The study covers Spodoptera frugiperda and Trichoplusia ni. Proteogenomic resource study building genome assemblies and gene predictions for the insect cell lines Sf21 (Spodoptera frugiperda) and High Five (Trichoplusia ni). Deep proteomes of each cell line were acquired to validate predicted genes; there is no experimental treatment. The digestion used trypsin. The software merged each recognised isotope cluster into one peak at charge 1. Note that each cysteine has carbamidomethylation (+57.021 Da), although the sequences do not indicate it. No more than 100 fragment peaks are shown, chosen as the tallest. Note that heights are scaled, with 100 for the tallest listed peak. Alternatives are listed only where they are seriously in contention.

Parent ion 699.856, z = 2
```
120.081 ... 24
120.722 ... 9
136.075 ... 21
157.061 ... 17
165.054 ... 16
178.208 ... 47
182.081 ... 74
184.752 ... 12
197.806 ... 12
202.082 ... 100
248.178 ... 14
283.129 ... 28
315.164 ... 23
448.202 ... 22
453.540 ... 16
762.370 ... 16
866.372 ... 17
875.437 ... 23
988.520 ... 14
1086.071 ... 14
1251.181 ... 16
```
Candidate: SNIFYHLLQTY, confident
Elemental formula: C67H95N15O18; Theoretical neutral mass: 1397.6980 Da; Intensity explained: 60%; Specificity: one end was not made by the enzyme; Residues whose order the peaks leave open: S1-N2, F4-H6
Interpreted peaks:
mz,ion
120.081,imm. F
136.075,imm. Y
182.081,y1
202.082,b2
283.129,y2
315.164,b3
762.370,b6
875.437,b7
988.520,b8